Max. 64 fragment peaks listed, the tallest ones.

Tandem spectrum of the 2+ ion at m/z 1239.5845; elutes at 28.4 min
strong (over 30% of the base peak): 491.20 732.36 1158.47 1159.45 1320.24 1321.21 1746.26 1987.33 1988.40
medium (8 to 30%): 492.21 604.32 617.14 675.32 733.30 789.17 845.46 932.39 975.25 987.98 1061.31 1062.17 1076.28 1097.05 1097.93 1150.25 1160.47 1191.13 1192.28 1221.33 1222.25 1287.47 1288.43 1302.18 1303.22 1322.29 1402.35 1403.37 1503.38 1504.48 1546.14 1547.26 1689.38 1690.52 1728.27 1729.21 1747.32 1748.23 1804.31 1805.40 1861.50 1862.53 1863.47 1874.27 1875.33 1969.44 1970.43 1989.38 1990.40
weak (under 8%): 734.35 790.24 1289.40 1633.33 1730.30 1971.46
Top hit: VWAFLGDGETDEPESLGAIGMAGR - 99%
PTMs: none | Chemical formula: C108H164N28O37S | Monoisotopic mass: 2477.1533 Da | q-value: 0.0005 | Neutral mass: 2477.154 Da | Residues whose order the peaks leave open: V1-W2, A3-F4, G6-D7, G8-E9, G20-R24
What each peak is: 491.20 is y5; 492.21 is y5 isotope; 604.32 is y6; 617.14 is b5; 675.32 is y7; 732.36 is y8; 733.30 is y8 isotope; 789.17 is b7; 790.24 is b7 isotope; 845.46 is y9 or y17 2+; 932.39 is y10; 975.25 is b9; 987.98 is y20 2+; 1061.31 is y11; 1076.28 is b10; 1097.05 is y22 2+; 1158.47 is y12; 1159.45 is y12 isotope; 1191.13 is b11; 1192.28 is b11 isotope; 1287.47 is y13; 1288.43 is y13 isotope; 1320.24 is b12; 1321.21 is b12 isotope; 1402.35 is y14; 1403.37 is y14 isotope; 1503.38 is y15; 1504.48 is y15 isotope; 1633.33 is b15; 1689.38 is y17; 1690.52 is y17 isotope; 1861.50 is y19; 1862.53 is y19 isotope

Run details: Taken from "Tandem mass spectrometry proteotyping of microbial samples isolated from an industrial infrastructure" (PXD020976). Microbial isolates from water of two industrial radionuclide storage pools were cultured and identified by tandem mass spectrometry proteotyping (phylopeptidomics). Each isolate proteome was analysed to determine its taxonomy, with no experimental comparison between conditions. The peptides come from proteins digested with trypsin. Recorded on LTQ Orbitrap. Expect fragment mass errors of up to 0.5 m/z.